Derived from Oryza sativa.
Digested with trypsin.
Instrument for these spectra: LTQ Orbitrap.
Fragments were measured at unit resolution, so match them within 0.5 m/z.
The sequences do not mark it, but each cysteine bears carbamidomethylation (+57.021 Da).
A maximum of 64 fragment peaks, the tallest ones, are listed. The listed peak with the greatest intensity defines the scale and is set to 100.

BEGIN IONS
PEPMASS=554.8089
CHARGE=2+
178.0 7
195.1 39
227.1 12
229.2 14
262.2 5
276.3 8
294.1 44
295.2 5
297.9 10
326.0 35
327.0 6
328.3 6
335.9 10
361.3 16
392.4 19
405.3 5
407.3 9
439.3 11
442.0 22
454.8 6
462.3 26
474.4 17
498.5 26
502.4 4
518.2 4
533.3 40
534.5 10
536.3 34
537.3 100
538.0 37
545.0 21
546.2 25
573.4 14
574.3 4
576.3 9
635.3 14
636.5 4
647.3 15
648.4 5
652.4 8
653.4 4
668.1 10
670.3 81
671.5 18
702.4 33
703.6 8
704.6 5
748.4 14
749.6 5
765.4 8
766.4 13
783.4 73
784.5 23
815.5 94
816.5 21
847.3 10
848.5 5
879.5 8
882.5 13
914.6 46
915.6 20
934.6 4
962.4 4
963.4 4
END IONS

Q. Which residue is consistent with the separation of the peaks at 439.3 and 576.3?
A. Observed difference: 137.0. Matching residue: histidine (H). Residue mass: 137.1.

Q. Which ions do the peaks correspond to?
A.
ion	m/z
y4	405.3
y5	462.3
y6	533.3
y7	670.3
y7++	335.9
y8	783.4
y8++	392.4
y9	882.5
y9++	442.0
y10++	498.5
b2	227.1
b3	326.0
b4	439.3
b5	576.3
b6	647.3
b10	962.4
y7-H2O	652.4
y8-H2O	765.4
y8-NH3	766.4
a10	934.6
y6 iso1	534.5
b6 iso1	648.4
y7 iso1	671.5
y8 iso1	784.5

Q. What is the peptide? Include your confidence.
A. [Acetyl]-ALVLHAGSGNK (99%)

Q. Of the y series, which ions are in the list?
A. y4, y5, y6, y7, y8, y9 and y10.

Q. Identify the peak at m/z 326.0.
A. What appears at m/z 326.0 is b3, namely the first 3 residues (ALV), charge 1+.

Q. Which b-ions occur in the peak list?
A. b2, b3, b4, b5, b6 and b10.

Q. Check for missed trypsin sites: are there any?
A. There are none.